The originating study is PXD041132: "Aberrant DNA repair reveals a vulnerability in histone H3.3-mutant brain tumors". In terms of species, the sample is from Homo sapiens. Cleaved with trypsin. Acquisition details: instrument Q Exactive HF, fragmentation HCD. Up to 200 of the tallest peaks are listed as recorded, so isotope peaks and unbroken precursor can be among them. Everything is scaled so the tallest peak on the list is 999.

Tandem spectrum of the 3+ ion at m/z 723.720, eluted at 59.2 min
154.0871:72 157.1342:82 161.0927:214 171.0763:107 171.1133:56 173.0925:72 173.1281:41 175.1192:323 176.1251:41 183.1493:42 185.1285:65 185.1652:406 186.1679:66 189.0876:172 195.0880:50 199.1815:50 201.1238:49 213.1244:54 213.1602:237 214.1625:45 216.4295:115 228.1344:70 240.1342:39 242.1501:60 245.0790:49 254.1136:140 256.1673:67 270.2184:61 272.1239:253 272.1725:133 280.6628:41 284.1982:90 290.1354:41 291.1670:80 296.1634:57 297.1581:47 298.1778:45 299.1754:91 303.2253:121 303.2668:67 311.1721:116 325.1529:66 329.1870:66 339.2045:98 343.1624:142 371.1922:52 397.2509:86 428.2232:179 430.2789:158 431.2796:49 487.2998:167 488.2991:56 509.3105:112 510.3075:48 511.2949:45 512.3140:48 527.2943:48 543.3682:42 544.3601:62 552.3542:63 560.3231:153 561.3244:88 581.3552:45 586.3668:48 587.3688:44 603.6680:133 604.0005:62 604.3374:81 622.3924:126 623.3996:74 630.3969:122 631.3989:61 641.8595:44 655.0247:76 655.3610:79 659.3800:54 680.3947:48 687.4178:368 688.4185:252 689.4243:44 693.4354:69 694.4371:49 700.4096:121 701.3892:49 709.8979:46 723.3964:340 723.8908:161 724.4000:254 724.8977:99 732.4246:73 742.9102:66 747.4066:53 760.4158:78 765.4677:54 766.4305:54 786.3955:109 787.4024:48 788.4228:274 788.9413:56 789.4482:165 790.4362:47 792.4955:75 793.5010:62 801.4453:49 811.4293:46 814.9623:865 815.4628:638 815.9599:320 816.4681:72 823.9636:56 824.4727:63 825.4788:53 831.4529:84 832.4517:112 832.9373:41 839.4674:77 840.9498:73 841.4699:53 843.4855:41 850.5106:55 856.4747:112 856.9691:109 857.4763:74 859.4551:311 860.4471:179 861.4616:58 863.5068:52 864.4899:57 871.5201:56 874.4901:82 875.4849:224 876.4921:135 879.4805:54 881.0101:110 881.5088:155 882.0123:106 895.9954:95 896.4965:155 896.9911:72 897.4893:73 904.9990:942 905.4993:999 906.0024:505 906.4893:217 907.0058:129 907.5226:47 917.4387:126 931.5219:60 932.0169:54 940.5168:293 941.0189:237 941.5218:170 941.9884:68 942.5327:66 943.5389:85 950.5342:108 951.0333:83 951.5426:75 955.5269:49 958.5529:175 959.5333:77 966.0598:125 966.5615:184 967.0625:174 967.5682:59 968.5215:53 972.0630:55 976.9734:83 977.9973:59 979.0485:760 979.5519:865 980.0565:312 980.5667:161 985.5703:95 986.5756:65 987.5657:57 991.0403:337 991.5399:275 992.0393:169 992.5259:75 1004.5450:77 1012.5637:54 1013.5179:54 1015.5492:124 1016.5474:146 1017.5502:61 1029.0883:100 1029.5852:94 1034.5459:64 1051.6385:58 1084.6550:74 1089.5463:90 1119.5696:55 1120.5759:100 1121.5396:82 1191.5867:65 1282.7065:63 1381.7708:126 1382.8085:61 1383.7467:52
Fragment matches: 291.1670 -> y3 | 428.2232 -> y4 | 527.2943 -> y5 | 786.3955 -> y7 | 917.4387 -> y8 | 856.4747 -> y14 2+ | 904.9990 -> y15 2+ | 940.5168 -> y16 2+ | 991.0403 -> y17 2+ | 189.0876 -> b2 | 290.1354 -> b3 | 955.5269 -> b9 | 968.5215 -> b17 2+ | 895.9954 -> y15-H2O 2+ | 931.5219 -> y16-H2O 2+ | 171.0763 -> b2-H2O | 272.1239 -> b3-H2O | 343.1624 -> b4-H2O | 161.0927 -> a2 | 787.4024 -> y7 M+1 | 856.9691 -> y14 2+ M+1 | 857.4763 -> y14 2+ M+2 | 896.4965 -> y15-H2O 2+ M+1 | 896.9911 -> y15-H2O 2+ M+2 | 897.4893 -> y15-H2O 2+ M+3 | 905.4993 -> y15 2+ M+1 | 906.0024 -> y15 2+ M+2 | 932.0169 -> y16-H2O 2+ M+1 | 941.0189 -> y16 2+ M+1 | 941.5218 -> y16 2+ M+2 | 991.5399 -> y17 2+ M+1 | 992.0393 -> y17 2+ M+2
Sequence: TSTAPLDRLK[Propionyl]IMMQVHGSK
ID confidence: 85%
Alternative assignments: something unlisted [15%]
Modifications: propionylation on K10; Molecular formula: C93H161N27O28S2; Monoisotopic mass: 2168.1446 Da; Matched intensity: 25%; Backbone bonds with an ion: 11 of 18; Source protein: Mitochondrial adenyl nucleotide antiporter SLC25A24 (SLC25A24, Q6NUK1); Location: 210-228